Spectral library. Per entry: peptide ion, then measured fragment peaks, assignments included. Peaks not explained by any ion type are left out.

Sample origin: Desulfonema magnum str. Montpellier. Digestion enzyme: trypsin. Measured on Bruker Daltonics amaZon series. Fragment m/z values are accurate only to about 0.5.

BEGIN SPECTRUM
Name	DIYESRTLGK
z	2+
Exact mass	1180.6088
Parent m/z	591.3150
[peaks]
135.96 : 8% [immonium Y]
204.02 : 9% [y2]
392.17 : 22% [b3]
468.21 : 18% [y8-H2O^2]
477.28 : 51% [y8^2]
521.19 : 55% [b4]
534.01 : 6% [y9^2]
574.47 : 35% [y5]
582.63 : 60% [parent-H2O^2]
608.39 : 5% [b5]
661.34 : 100% [y6]
790.56 : 41% [y7]
953.51 : 53% [y8]
978.45 : 13% [b8]
END SPECTRUM
Reliability: 0.99

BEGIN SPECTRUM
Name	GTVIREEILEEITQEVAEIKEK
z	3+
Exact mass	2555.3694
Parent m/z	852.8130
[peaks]
404.35 : 18% [y3]
517.47 : 32% [y4]
628.33 : 24% [y5-H2O or a6]
646.40 : 16% [y5]
677.81 : 28% [y17^3]
717.38 : 35% [y6]
733.38 : 22% [b13-H2O^2]
785.34 : 48% [b7]
800.21 : 13% [y20^3]
816.54 : 50% [y7]
847.28 : 100% [parent-H2O^3]
886.53 : 25% [y15^2]
920.80 : 24% [b16^2]
945.64 : 20% [y8]
947.41 : 17% [b17-H2O^2 or b17-NH3^2]
1020.53 : 23% [b18^2]
1140.71 : 34% [b10]
1205.58 : 30% [b21^2]
1241.42 : 15% [y21-H2O^2]
1269.83 : 26% [b11]
END SPECTRUM
Reliability: 0.99

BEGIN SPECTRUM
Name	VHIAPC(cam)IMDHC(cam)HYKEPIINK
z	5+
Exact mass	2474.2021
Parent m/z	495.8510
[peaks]
244.17 : 13% [y2-NH3 or y4^2]
292.64 : 8% [y5^2]
333.21 : 6% [b3-NH3]
374.36 : 18% [y3]
396.19 : 37% [b7^2]
421.25 : 29% [b4]
487.37 : 9% [y4]
518.40 : 8% [b5]
562.37 : 100% [y13^3]
600.03 : 67% [y14^3]
667.81 : 14% [b11^2]
678.45 : 15% [b6]
946.36 : 23% [b15^2]
END SPECTRUM
Reliability: 0.99

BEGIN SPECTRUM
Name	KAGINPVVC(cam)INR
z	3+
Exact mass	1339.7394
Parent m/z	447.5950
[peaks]
129.03 : 3% [b3^2]
289.08 : 9% [y2]
340.73 : 55% [b7^2]
370.21 : 3% [b4]
390.35 : 19% [b8^2]
402.24 : 15% [y3]
470.31 : 14% [b9^2]
484.33 : 4% [b5]
527.26 : 13% [b10^2]
562.26 : 43% [y4]
581.31 : 10% [b6]
583.83 : 2% [b11^2]
661.31 : 100% [y5]
680.44 : 15% [b7]
779.57 : 6% [b8]
922.54 : 4% [b9-NH3]
END SPECTRUM
Reliability: 0.99

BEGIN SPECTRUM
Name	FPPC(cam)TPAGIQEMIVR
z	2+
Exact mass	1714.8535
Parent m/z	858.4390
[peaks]
217.10 : 2% [a2]
502.41 : 5% [b4]
518.32 : 7% [y4]
585.42 : 9% [b5-H2O]
603.25 : 11% [b5]
771.31 : 3% [b7]
775.50 : 5% [y6]
928.41 : 2% [y8-NH3]
941.49 : 7% [b9]
945.51 : 6% [y8]
1113.74 : 19% [y10]
1114.85 : 11% [y10+i]
1198.46 : 4% [b11]
1214.73 : 3% [y11]
1453.76 : 14% [y13-H2O]
1471.75 : 100% [y13]
1568.70 : 57% [y14]
END SPECTRUM
Reliability: 0.99